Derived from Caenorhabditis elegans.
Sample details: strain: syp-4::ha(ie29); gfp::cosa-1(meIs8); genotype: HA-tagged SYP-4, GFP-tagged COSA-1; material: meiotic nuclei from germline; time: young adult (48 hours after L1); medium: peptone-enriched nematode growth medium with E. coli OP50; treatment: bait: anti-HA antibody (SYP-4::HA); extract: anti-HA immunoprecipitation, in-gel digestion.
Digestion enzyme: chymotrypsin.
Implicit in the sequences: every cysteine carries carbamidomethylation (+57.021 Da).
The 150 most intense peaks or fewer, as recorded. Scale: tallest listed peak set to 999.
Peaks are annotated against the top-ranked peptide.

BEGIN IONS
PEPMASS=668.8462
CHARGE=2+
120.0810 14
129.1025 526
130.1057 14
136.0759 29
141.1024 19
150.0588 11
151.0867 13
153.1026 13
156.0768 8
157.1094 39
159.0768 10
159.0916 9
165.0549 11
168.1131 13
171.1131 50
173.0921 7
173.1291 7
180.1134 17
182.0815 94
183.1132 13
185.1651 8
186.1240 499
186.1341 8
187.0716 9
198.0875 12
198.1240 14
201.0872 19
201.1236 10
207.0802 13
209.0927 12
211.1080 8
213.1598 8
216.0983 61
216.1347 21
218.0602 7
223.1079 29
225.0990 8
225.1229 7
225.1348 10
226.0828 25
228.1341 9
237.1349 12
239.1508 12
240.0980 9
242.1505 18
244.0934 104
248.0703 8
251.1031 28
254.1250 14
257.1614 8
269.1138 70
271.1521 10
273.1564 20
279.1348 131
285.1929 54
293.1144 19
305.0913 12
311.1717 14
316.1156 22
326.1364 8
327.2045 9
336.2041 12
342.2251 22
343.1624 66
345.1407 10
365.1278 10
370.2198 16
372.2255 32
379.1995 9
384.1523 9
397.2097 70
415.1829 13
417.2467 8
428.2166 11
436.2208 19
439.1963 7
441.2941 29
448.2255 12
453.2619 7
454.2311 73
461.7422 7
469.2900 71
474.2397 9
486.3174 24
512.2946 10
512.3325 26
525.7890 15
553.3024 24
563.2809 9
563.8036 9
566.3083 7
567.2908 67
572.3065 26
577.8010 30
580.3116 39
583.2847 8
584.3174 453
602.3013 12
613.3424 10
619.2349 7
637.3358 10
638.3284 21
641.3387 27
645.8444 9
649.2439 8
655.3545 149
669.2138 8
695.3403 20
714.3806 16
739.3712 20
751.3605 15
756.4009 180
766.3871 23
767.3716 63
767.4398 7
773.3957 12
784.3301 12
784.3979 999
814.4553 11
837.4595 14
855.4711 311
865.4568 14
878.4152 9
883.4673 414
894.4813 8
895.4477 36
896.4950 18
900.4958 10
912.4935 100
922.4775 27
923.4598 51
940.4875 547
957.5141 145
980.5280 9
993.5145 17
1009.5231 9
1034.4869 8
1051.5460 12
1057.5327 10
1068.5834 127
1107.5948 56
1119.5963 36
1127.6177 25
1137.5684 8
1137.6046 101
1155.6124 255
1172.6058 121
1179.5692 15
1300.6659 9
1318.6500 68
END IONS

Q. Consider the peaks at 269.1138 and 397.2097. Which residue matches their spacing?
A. The observed gap, 128.0959, agrees with the residue mass of lysine (K), 128.0950.

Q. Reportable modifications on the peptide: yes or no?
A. No, there is none to report.

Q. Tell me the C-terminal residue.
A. That is tyrosine (Y).

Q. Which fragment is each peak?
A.
- y1, 182.0815
- y2, 269.1138
- y3, 397.2097
- y4, 454.2311
- y5, 553.3024
- b2, 271.1521
- b3, 370.2198
- b4, 469.2900
- b5, 584.3174
- b6, 655.3545
- b7, 784.3979
- b8, 883.4673
- b9, 940.4875
- b10, 1068.5834
- b11, 1155.6124
- y2-18, 251.1031
- y3-18, 379.1995
- y4-18, 436.2208
- b2-17, 254.1250
- b5-18, 566.3083
- b5-17, 567.2908
- b6-17, 638.3284
- b7-18, 766.3871
- b7-17, 767.3716
- b8-18, 865.4568
- b9-18, 922.4775
- b9-17, 923.4598
- b9-18^2, 461.7422
- b10-18^2, 525.7890
- b11-18, 1137.6046
- a3, 342.2251
- a4, 441.2941
- a7, 756.4009
- a8, 855.4711
- a9, 912.4935
- a11, 1127.6177
- DA-28 internal, 159.0768
- AE-28 internal, 173.0921
- GK internal, 186.1240
- DA internal, 187.0716
- KS-18 internal, 198.1240
- AE internal, 201.0872
- KS internal, 216.1347
- GKS internal, 273.1564
- VGK internal, 285.1929
- DAE internal, 316.1156
- VGKS internal, 372.2255
- VDAE internal, 415.1829
- NVVD internal, 428.2166
- imm(Y), 136.0759

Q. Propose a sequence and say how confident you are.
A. RNVVDAEVGKSY
Est. probability: 99%

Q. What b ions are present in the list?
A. b2, b3, b4, b5, b6, b7, b8, b9, b10 and b11.